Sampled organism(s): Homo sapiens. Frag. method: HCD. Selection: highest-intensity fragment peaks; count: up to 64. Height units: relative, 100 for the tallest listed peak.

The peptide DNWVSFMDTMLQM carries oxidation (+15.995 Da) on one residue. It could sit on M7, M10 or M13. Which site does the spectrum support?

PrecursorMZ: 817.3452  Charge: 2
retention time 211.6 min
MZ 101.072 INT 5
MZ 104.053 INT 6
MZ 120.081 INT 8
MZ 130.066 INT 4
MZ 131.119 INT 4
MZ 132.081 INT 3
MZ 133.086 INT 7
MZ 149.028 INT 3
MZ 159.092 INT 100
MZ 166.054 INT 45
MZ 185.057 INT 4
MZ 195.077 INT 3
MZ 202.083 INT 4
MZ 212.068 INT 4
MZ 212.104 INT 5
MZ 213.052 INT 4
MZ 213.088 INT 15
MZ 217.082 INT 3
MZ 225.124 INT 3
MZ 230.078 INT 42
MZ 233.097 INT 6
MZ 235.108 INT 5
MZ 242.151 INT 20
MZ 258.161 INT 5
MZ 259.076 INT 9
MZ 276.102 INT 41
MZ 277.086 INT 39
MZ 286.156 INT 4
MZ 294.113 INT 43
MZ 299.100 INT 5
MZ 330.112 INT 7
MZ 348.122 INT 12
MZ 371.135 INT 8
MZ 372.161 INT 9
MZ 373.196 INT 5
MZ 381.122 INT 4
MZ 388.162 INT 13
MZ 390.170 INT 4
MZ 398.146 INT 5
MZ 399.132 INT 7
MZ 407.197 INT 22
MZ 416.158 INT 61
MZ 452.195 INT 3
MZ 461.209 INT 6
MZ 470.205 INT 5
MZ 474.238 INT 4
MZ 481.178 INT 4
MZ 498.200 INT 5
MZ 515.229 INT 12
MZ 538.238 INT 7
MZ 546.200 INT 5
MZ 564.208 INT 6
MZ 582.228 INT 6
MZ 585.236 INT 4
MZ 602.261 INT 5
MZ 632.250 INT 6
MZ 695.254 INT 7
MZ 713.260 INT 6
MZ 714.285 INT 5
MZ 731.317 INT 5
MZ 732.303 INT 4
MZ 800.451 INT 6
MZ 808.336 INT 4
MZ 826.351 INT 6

Take y1 at 166.054, y2 at 294.113 and y3 at 407.197: this evidence fits M13 and not M10. Ion evidence (y1 at 166.054, y2 at 294.113 and y3 at 407.197) fits M13, not M7. With the modification at M13, the peptide reads DNWVSFMDTMLQM(ox).

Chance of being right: 99%
Marked peaks:
166.054 y1
294.113 y2
407.197 y3
538.238 y4
230.078 b2
416.158 b3
515.229 b4
602.261 b5
276.102 y2-H2O
277.086 y2-NH3
390.170 y3-NH3
474.238 y4-CH4SO
212.068 b2-H2O
213.052 b2-NH3
398.146 b3-H2O
399.132 b3-NH3
498.200 b4-NH3
585.236 b5-NH3
731.317 b6-H2O
732.303 b6-NH3
202.083 a2
388.162 a3
808.336 precursor-H2O 2+
217.082 DT internal
233.097 TM internal
235.108 SF internal
242.151 LQ internal
258.161 WV-CO internal
286.156 WV internal
330.112 MDT-H2O internal
348.122 MDT internal
461.209 DTML internal
481.178 SFMD internal
101.072 immonium Q
104.053 immonium M
120.081 immonium F
159.092 immonium W